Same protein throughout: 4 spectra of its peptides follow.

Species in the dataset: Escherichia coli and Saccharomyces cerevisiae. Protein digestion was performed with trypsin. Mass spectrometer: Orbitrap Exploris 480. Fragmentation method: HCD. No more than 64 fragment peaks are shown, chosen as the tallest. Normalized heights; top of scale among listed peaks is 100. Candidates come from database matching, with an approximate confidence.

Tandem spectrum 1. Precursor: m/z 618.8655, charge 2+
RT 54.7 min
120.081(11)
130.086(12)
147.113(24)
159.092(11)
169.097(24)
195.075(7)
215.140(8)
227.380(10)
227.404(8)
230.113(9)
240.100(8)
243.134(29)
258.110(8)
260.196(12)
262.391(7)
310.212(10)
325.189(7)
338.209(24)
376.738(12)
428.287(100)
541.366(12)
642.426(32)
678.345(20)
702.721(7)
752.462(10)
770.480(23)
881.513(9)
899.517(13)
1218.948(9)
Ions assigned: 147.113 -> y1+, 260.196 -> y2+, 428.287 -> y4+, 541.366 -> y5+, 642.426 -> y6+, 770.480 -> y7+, 899.517 -> y8+, 338.209 -> b3+, 130.086 -> y1-NH3+, 752.462 -> y7-H2O+, 376.738 -> y7-H2O++, 881.513 -> y8-H2O+, 678.345 -> b6-H2O+, 310.212 -> a3+, 169.097 -> internal PA, 215.140 -> internal TL, 230.113 -> internal QT, 240.100 -> internal EQ-H2O, 243.134 -> internal LE, 258.110 -> internal EQ
Candidate sequences:
1) (pyro)-QLLEQTLPAIK, probability 99%

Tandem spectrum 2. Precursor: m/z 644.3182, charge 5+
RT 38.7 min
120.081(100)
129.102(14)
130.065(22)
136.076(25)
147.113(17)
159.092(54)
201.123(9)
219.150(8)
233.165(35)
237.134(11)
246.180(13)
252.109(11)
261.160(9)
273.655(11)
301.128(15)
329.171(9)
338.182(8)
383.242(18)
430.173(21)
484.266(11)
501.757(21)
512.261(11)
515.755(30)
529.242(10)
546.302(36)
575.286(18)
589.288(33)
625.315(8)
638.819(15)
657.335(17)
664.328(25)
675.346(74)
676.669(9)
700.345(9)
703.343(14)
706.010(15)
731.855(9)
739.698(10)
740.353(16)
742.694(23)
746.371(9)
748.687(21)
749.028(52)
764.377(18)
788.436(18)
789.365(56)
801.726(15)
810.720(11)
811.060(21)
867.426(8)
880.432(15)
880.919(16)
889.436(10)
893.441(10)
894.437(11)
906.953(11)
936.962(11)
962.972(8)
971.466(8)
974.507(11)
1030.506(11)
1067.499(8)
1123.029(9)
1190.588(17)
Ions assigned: 147.113 -> y1+, 246.180 -> y2+, 383.242 -> y3+, 546.302 -> y4+, 273.655 -> y4++, 675.346 -> y5+, 338.182 -> y5++, 788.436 -> y6+, 974.507 -> y7+, 1190.588 -> y9+, 664.328 -> y10++, 764.377 -> y12++, 906.953 -> y15++, 971.466 -> y16++, 261.160 -> b2+, 512.261 -> b4+, 746.371 -> b6+, 893.441 -> b7+, 1030.506 -> b8+, 515.755 -> b8++, 589.288 -> b9++, 638.819 -> b10++, 703.343 -> b11++, 731.855 -> b12++, 789.365 -> b13++, 889.436 -> b15++, 676.669 -> b17+++, 748.687 -> b19+++, 810.720 -> b20+++, 129.102 -> y1-H2O+, 657.335 -> y5-H2O+, 329.171 -> y5-H2O++, 962.972 -> y16-NH3++, 880.432 -> b15-H2O++, 880.919 -> b15-NH3++, 936.962 -> b16-H2O++, 233.165 -> a2+, 484.266 -> a4+, 201.123 -> internal IS, 237.134 -> internal HV, 252.109 -> internal NH, 301.128 -> internal YH, 430.173 -> internal EYH, 529.242 -> internal EYHV, 120.081 -> imm. F, 136.076 -> imm. Y, 159.092 -> imm. W, 749.028 -> b19+++ isotope, 811.060 -> b20+++ isotope
Candidate sequences:
1) FLNHPHFHFVEGDISIHSEWIEYHVK, probability 99%

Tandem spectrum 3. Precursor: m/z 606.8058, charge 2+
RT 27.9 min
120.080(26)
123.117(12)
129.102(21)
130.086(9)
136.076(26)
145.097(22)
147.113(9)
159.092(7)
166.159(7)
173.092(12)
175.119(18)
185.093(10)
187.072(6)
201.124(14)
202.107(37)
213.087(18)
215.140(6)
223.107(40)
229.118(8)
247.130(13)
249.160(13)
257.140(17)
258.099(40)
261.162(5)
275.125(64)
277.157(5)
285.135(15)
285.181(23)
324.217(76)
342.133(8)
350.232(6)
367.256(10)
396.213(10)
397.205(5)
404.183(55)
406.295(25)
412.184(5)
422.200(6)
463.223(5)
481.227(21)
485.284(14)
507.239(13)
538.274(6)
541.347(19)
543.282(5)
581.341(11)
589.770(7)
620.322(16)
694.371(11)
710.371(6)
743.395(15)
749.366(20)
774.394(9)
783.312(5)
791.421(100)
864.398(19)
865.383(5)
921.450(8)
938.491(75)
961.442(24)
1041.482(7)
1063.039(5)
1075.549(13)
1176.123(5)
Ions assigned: 175.119 -> y1+, 694.371 -> y6+, 791.421 -> y7+, 396.213 -> y7++, 938.491 -> y8+, 1075.549 -> y9+, 538.274 -> y9++, 275.125 -> b2+, 422.200 -> b3+, 774.394 -> y7-NH3+, 404.183 -> b3-H2O+, 247.130 -> a2+, 120.080 -> imm. F
Candidate sequences:
1) HHFPPFAGFR, probability 99%

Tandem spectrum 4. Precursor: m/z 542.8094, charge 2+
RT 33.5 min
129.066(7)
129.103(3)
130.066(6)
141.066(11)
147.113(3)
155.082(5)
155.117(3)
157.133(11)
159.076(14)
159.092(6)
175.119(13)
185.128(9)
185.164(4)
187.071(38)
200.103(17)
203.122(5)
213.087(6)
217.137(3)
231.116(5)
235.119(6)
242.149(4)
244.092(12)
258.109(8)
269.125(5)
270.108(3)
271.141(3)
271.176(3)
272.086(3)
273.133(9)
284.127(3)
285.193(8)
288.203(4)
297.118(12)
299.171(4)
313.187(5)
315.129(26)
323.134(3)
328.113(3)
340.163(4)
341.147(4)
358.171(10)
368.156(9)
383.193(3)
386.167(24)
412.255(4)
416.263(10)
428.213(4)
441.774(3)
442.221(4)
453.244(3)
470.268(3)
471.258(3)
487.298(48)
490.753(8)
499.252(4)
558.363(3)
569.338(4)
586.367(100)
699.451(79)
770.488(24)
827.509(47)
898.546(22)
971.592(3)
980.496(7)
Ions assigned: 175.119 -> y1+, 288.203 -> y2+, 416.263 -> y3+, 487.298 -> y4+, 586.367 -> y5+, 699.451 -> y6+, 770.488 -> y7+, 827.509 -> y8+, 898.546 -> y9+, 187.071 -> b2+, 258.109 -> b3+, 315.129 -> b4+, 386.167 -> b5+, 499.252 -> b6+, 271.176 -> y2-NH3+, 470.268 -> y4-NH3+, 569.338 -> y5-NH3+, 297.118 -> b4-H2O+, 368.156 -> b5-H2O+, 159.076 -> a2+, 358.171 -> a5+, 471.258 -> a6+, 129.066 -> internal AG, 157.133 -> internal AI-CO, 185.128 -> internal AI, 200.103 -> internal AQ, 242.149 -> internal QL, 244.092 -> internal DAG, 299.171 -> internal VAQ, 313.187 -> internal AQL, 412.255 -> internal IVAQ
Candidate sequences:
1) ADAGAIVAQLR, probability 99%

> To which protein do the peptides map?
Bifunctional polymyxin resistance protein ArnA (arnA, Q8XDZ3, Escherichia coli).

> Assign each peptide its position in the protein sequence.
ADAGAIVAQLR (139-149), QLLEQTLPAIK (171-181), FLNHPHFHFVEGDISIHSEWIEYHVK (356-381), HHFPPFAGFR (592-601).

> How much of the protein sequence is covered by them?
58 of 660 residues, which is 9%.